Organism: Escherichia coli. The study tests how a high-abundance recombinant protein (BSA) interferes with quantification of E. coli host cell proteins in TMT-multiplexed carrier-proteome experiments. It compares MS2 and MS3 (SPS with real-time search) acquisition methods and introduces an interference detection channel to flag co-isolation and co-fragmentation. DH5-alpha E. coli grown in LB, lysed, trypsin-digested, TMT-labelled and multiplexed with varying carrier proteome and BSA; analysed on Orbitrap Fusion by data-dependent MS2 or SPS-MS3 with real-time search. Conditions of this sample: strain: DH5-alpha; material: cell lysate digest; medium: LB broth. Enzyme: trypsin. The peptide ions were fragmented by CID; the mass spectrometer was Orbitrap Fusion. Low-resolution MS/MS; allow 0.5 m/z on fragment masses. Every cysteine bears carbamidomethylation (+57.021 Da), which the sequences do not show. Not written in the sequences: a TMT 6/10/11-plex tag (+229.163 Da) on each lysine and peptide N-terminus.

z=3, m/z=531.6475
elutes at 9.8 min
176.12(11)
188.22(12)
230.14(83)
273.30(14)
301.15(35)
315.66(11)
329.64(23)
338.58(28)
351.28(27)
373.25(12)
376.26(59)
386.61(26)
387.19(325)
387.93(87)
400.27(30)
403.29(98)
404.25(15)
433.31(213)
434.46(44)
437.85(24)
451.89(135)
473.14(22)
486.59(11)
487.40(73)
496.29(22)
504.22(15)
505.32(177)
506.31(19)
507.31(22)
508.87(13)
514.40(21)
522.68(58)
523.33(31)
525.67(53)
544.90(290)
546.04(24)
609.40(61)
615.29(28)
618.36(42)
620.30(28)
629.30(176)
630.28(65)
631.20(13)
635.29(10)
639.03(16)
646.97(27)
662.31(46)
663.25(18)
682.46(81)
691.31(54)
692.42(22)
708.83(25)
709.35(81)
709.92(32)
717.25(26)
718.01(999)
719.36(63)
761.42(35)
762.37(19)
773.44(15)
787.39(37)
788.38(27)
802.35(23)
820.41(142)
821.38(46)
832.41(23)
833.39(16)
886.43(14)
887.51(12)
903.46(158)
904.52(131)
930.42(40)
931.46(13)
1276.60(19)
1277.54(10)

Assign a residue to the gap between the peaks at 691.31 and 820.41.
The residue matching the gap of 129.10 is glutamate (E), residue mass 129.04.

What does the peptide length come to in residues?
Residues: 8.

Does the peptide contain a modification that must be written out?
Nope.

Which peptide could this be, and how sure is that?
AKDEADEK [0.99]

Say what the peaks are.
b3^2 at 387.19 | b6^2 at 544.90 | y2 at 505.32 | y5 at 820.41 | b4^2 at 451.89 | b7^2 at 609.40 | y1 at 376.26 | y4 at 691.31 | y5 isotope at 821.38 | b1 at 301.15 | y3 at 620.30 | y7^2 at 646.97 | y5-H2O at 802.35 | y4 isotope at 692.42 | y2 isotope at 506.31

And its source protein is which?
Small ribosomal subunit protein bS1 (rpsA, P0AG69), residues 521 to 528.

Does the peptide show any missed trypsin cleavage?
After K2; 1 in total.

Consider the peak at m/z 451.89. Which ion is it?
Ion: b4^2. m/z: 451.89. Corresponds to the first 4 residues (AKDE), charge 2+.